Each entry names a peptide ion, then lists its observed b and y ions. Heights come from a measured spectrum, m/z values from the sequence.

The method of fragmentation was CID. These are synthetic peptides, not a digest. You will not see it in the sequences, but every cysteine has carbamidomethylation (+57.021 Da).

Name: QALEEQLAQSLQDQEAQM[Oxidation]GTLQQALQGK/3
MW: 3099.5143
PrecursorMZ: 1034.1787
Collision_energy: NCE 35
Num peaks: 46
313.1870 1 b3
332.1928 14 y3
386.7192 5 y7^2+
442.2296 3 b4
443.2613 2 y8^2+
445.2769 21 y4
516.3140 26 y5
522.2958 4 y10^2+
571.2722 12 b5
644.3726 25 y6
659.8428 19 y12^2+
695.3614 21 y13^2+
699.3308 19 b6
759.8827 10 y14^2+
772.4312 53 y7
812.4149 23 b7
823.9120 9 y15^2+
881.4254 44 y16^2+
883.4520 43 b8
885.5153 39 y8
945.4547 54 y17^2+
986.5629 18 y9
1001.9968 32 y18^2+
1011.5106 100 b9
1043.5844 44 y10
1045.5128 21 y19^2+
1098.5426 24 b10
1190.6198 36 y11
1201.6027 16 y22^2+
1211.6266 33 b11
1265.6320 12 y23^2+
1318.6783 13 y12
1330.1532 31 y24^2+
1339.6852 32 b12
1389.7155 15 y13
1394.6746 8 y25^2+
1454.7122 12 b13
1486.7351 5 y27^2+
1518.7581 8 y14
1582.7708 9 b14
1646.8167 2 y15
1711.8134 14 b15
1761.8436 3 y16
1782.8505 13 b16
1889.9022 2 y17
1910.9091 2 b17

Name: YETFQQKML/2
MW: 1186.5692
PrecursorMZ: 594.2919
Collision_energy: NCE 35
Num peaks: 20
260.1516 1 y4^2+
263.1424 16 y2
293.1132 35 b2
324.1809 1 y5^2+
391.2374 15 y3
394.1609 11 b3
448.2390 10 y7^2+
463.2243 29 b7^2+
512.7603 4 y8^2+
519.2960 61 y4
528.7446 100 b8^2+
541.2293 6 b4
647.3545 15 y5
669.2878 10 b5
794.4229 16 y6
797.3464 17 b6
895.4706 74 y7
925.4414 37 b7
1024.5132 2 y8
1056.4819 21 b8

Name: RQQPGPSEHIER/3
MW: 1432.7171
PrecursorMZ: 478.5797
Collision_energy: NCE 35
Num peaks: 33
175.1190 12 y1
207.1164 3 b3^2+
209.1264 1 y3^2+
255.6428 9 b4^2+
277.6559 38 y4^2+
284.1535 10 b5^2+
285.1670 11 b2
304.1616 20 y2
342.1772 4 y5^2+
376.1959 2 b7^2+
413.2256 100 b3
417.2456 51 y3
434.2196 67 y7^2+
440.7172 3 b8^2+
462.7303 7 y8^2+
509.2467 38 b9^2+
511.2567 36 y9^2+
554.3045 52 y4
565.7887 17 b10^2+
567.2997 78 b5
575.2860 1 y10^2+
630.3100 13 b11^2+
639.3153 3 y11^2+
664.3525 1 b6
683.3471 20 y5
751.3846 6 b7
770.3792 21 y6
867.4319 27 y7
880.4272 21 b8
924.4534 6 y8
1017.4861 1 b9
1021.5061 3 y9
1149.5647 1 y10

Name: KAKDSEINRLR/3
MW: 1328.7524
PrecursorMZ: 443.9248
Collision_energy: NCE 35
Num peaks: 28
175.1190 8 y1
200.1394 3 b2
222.1343 1 b4^2+
222.6557 1 y3^2+
265.6503 1 b5^2+
279.6772 1 y4^2+
288.2030 3 y2
328.2343 3 b3
330.1716 1 b6^2+
336.2192 37 y5^2+
386.7136 2 b7^2+
443.2613 1 b4
444.2565 3 y7^2+
444.3041 3 y3
501.7700 17 y8^2+
521.7856 4 b9^2+
530.2933 1 b5
558.3470 58 y4
565.8174 39 y9^2+
578.3276 15 b10^2+
601.3360 100 y10^2+
659.3359 4 b6
671.4311 1 y5
772.4199 1 b7
800.4737 1 y6
886.4629 1 b8
887.5057 1 y7
1002.5327 1 y8

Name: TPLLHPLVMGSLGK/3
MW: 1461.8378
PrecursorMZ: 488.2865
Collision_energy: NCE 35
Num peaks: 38
147.1128 1 y1
159.1128 1 y3^2+
199.1077 11 b2
202.6288 1 y4^2+
204.1343 1 y2
231.1396 1 y5^2+
281.6710 2 b5^2+
296.6598 4 y6^2+
312.1918 6 b3
317.2183 1 y3
330.1974 5 b6^2+
346.1940 3 y7^2+
386.7394 39 b7^2+
404.2504 3 y4
425.2758 3 b4
436.2737 32 b8^2+
451.2624 100 y9^2+
461.2718 35 y5
501.7939 5 b9^2+
519.7919 23 y10^2+
530.3046 1 b10^2+
562.3348 25 b5
573.8206 1 b11^2+
576.3339 37 y11^2+
592.3123 47 y6
630.3627 3 b12^2+
658.8734 1 b13^2+
659.3875 2 b6
691.3807 69 y7
772.4716 5 b7
804.4648 4 y8
871.5400 6 b8
901.5176 26 y9
1002.5805 1 b9
1038.5764 1 y10
1059.6019 1 b10
1146.6340 1 b11
1151.6605 1 y11

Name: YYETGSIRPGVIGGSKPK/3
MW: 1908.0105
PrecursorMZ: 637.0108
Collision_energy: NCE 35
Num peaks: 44
230.1499 1 y4^2+
244.1656 1 y2
287.1714 1 y6^2+
327.1339 13 b2
343.7134 1 y7^2+
372.2605 1 y3
393.2476 1 y8^2+
456.1765 6 b3
459.2926 1 y4
485.7351 2 b8^2+
516.3140 4 y5
534.2615 1 b9^2+
548.3353 5 y11^2+
557.2242 5 b4
573.3355 7 y6
604.8773 8 y12^2+
612.3064 2 b11^2+
614.2457 2 b5
648.3933 4 y13^2+
668.8484 3 b12^2+
676.9041 33 y14^2+
686.4196 3 y7
697.3591 1 b13^2+
701.2777 1 b6
727.4279 49 y15^2+
769.3859 1 b15^2+
785.4880 1 y8
791.9492 100 y16^2+
814.3618 1 b7
833.4334 1 b16^2+
842.5094 1 y9
873.4809 8 y17^2+
881.9598 1 b17^2+
939.5622 3 y10
970.4629 1 b8
1067.5156 1 b9
1095.6633 1 y11
1124.5371 1 b10
1208.7473 1 y12
1223.6055 1 b11
1336.6896 1 b12
1393.7111 1 b13
1450.7325 1 b14
1537.7645 1 b15

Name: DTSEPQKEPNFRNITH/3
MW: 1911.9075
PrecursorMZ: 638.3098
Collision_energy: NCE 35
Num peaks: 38
217.0819 4 b2
257.1244 3 y2
304.1139 1 b3
370.2085 1 y3
394.2141 1 y6^2+
433.1565 2 b4
451.2356 1 y7^2+
458.2064 1 b8^2+
484.2514 3 y4
499.7620 27 y8^2+
530.2093 1 b5
563.7542 1 b10^2+
564.2833 3 y9^2+
628.3307 5 y10^2+
640.3525 1 y5
658.2679 1 b6
692.3600 2 y11^2+
715.3389 2 b12^2+
740.8864 100 y12^2+
772.3604 3 b13^2+
786.3629 1 b7
787.4210 3 y6
805.4077 6 y13^2+
828.9025 9 b14^2+
848.9237 25 y14^2+
879.4263 49 b15^2+
899.4476 1 y15^2+
901.4639 1 y7
915.4054 14 b8
998.5167 9 y8
1012.4582 1 b9
1126.5011 1 b10
1127.5592 2 y9
1255.6542 1 y10
1273.5696 1 b11
1383.7128 1 y11
1429.6707 1 b12
1543.7135 1 b13

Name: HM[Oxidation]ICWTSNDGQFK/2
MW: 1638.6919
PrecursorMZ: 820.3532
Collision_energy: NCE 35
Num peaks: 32
285.1016 20 b2
294.1812 11 y2
354.6692 1 y6^2+
398.1852 12 y7^2+
398.1856 12 b3
422.2398 2 y3
423.1753 1 b6^2+
466.6913 2 b7^2+
479.2613 70 y4
523.7128 1 b8^2+
558.2163 10 b4
581.2263 1 b9^2+
594.2882 14 y5
609.7369 3 b10^2+
621.7640 3 y10^2+
673.7662 6 b11^2+
708.3311 12 y6
744.2956 23 b5
751.8238 36 y12^2+
795.3632 39 y7
845.3433 11 b6
896.4108 57 y8
932.3753 8 b7
1046.4182 7 b8
1082.4901 40 y9
1161.4452 62 b9
1218.4667 4 b10
1242.5208 67 y10
1346.5253 19 b11
1355.6049 100 y11
1493.5936 13 b12
1502.6403 13 y12

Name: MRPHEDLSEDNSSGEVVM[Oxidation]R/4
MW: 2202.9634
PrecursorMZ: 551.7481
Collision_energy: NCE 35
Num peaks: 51
175.1190 12 y1
193.1045 2 b3^2+
211.1150 2 y3^2+
256.1149 2 b6^3+
260.6492 19 y4^2+
261.6339 6 b4^2+
288.1489 2 b2
322.1544 22 y2
322.8203 4 b8^3+
325.1705 2 y5^2+
326.1552 2 b5^2+
353.6812 24 y6^2+
383.6687 4 b6^2+
397.1973 38 y7^2+
404.1768 6 b10^3+
421.2228 61 y3
440.2107 27 b7^2+
440.7133 27 y8^2+
471.2018 53 b12^3+
483.7267 17 b8^2+
497.7347 29 y9^2+
500.2124 19 b13^3+
519.2195 94 b14^3+
520.2912 100 y4
522.2606 24 b4
555.2482 3 y10^2+
562.2338 14 b15^3+
605.7615 17 b10^2+
607.2636 8 y16^3+
619.7695 9 y11^2+
628.2794 34 b17^3+
639.6146 3 y17^3+
649.3338 21 y5
651.3032 9 b5
662.7830 20 b11^2+
663.2855 18 y12^2+
677.2912 28 b18^3+
691.6483 13 y18^3+
706.2990 82 b12^2+
706.3552 82 y6
749.8150 24 b13^2+
766.3301 2 b6
777.3411 14 y14^2+
793.3873 16 y7
841.8623 5 y15^2+
842.8470 66 b15^2+
879.4141 7 b7
880.4193 6 y8
892.3812 16 b16^2+
1015.4331 1 b18^2+
1036.9688 2 y18^2+

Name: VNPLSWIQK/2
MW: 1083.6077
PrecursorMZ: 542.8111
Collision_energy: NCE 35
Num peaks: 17
214.1186 23 b2
275.1714 1 y2
311.1714 1 b3
331.1870 1 y5^2+
388.2554 2 y3
424.2554 3 b4
436.2554 91 y7^2+
493.2769 6 y8^2+
511.2875 3 b5
574.3348 5 y4
661.3668 9 y5
697.3668 1 b6
774.4509 2 y6
810.4509 2 b7
871.5036 100 y7
938.5094 3 b8
985.5466 1 y8

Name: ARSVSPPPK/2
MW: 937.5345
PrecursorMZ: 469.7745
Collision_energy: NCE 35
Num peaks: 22
147.1128 18 y1
228.1455 11 b2
244.1656 24 y2
251.1426 6 b5^2+
263.1552 3 y5^2+
299.6690 83 b6^2+
315.1775 9 b3
341.2183 47 y3
348.1954 84 b7^2+
356.2054 8 y7^2+
396.7218 30 b8^2+
414.2459 30 b4
434.2560 23 y8^2+
438.2711 99 y4
501.2780 100 b5
525.3031 18 y5
598.3307 23 b6
624.3715 6 y6
695.3835 22 b7
711.4036 20 y7
792.4363 18 b8
867.5047 1 y8

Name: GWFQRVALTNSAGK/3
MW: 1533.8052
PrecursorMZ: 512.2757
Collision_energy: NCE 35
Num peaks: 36
147.1128 1 y1
204.1343 2 y2
238.6268 1 y5^2+
244.1080 34 b2
275.1714 1 y3
289.1506 3 y6^2+
338.1717 14 b5^2+
345.6927 9 y7^2+
362.2034 4 y4
381.2112 4 y8^2+
387.7059 23 b6^2+
391.1765 5 b3
423.2245 58 b7^2+
430.7455 5 y9^2+
476.2463 18 y5
479.7665 37 b8^2+
519.2350 1 b4
530.2903 15 b9^2+
572.8253 26 y11^2+
577.2940 43 y6
587.3118 5 b10^2+
630.8278 5 b11^2+
646.3595 100 y12^2+
666.3464 10 b12^2+
675.3362 7 b5
690.3781 45 y7
694.8571 6 b13^2+
739.3992 6 y13^2+
761.4152 19 y8
774.4045 4 b6
845.4417 16 b7
860.4836 2 y9
958.5258 2 b8
1016.5847 1 y10
1059.5735 1 b9
1144.6433 1 y11

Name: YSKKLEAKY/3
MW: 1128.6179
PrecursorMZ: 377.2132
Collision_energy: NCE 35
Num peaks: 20
182.0812 5 y1
190.1024 1 b3^2+
251.1026 3 b2
254.1499 1 b4^2+
310.6920 3 b5^2+
312.1736 4 y5^2+
376.2211 1 y6^2+
379.1976 1 b3
381.2133 2 y3
410.7318 1 b7^2+
440.2686 19 y7^2+
474.7793 15 b8^2+
483.7846 100 y8^2+
507.2926 2 b4
510.2558 3 y4
620.3766 1 b5
623.3399 2 y5
749.4192 1 b6
751.4349 3 y6
820.4564 1 b7

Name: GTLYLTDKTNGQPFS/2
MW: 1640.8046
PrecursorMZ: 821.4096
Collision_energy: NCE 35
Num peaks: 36
253.1183 1 y2
272.1605 1 b3
350.1711 47 y3
435.2238 2 b4
478.2296 2 y4
497.2354 1 y9^2+
497.2662 1 b9^2+
535.2511 3 y5
547.7593 1 y10^2+
548.3079 5 b5
554.2877 1 b10^2+
582.7984 1 b11^2+
604.3013 1 y11^2+
646.8277 2 b12^2+
649.2940 7 y6
649.3555 7 b6
685.8329 6 y12^2+
695.3541 4 b13^2+
742.3750 4 y13^2+
750.3417 9 y7
764.3825 5 b7
768.8883 22 b14^2+
792.8989 7 y14^2+
878.4366 4 y8
892.4775 4 b8
993.4636 18 y9
993.5251 18 b9
1094.5112 18 y10
1107.5681 12 b10
1164.5895 5 b11
1207.5953 6 y11
1292.6481 100 b12
1370.6587 1 y12
1389.7009 1 b13
1483.7427 1 y13
1536.7693 1 b14